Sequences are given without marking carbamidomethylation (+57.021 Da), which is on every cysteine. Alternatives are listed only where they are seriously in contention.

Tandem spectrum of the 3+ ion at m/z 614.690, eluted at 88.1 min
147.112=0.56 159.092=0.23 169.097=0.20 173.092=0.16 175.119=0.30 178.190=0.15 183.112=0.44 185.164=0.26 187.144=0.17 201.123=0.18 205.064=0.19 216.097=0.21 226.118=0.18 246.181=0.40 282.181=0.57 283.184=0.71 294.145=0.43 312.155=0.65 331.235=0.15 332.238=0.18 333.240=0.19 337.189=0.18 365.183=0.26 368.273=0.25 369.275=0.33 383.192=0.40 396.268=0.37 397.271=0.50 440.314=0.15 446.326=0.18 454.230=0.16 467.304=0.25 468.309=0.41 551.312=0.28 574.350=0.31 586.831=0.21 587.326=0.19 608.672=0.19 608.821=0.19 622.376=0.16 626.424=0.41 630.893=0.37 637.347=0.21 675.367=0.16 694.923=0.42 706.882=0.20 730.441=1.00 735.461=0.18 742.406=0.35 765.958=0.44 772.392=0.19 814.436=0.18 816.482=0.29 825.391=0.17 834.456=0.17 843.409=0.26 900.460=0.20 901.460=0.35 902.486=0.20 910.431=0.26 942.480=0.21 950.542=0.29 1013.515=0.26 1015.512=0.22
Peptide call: [-17.0265]-QVTAAQLHLRDPVAIVK (99%)
Modifications: cyclisation to pyroglutamate on the N-terminus
Intensity explained: 44%
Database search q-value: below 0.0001
Protein match: Large ribosomal subunit protein uL13m (MRPL13, Q9BYD1)
Order taken from the database: Q1-V2, H8-R10, P12-V13
Interpreted peaks: 147.112 = y1; 173.092 = int(TA); 183.112 = a2; 201.123 = int(VT); 246.181 = y2; 294.145 = b3-18; 312.155 = b3; 365.183 = b4-18; 383.192 = b4; 454.230 = b5; 551.312 = b10^2; 574.350 = y10^2; 608.821 = b11^2; 622.376 = y11-17^2; 626.424 = y6; 630.893 = y11^2; 694.923 = y12^2; 706.882 = b13^2; 730.441 = y13^2; 742.406 = b14^2; 765.958 = y14^2; 816.482 = y15^2

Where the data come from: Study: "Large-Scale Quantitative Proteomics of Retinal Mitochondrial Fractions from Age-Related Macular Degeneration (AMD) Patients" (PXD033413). Species of origin: Homo sapiens. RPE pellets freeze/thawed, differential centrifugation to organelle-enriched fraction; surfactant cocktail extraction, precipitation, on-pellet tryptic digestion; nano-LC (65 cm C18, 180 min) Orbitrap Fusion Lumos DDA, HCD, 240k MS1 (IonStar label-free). Conditions of this sample: material: retinal pigment epithelium, organelle-enriched fraction; clinical group: no AMD (Minnesota Grading System stage 1). Protein digestion was performed with trypsin. Acquisition was done on Orbitrap Fusion Lumos.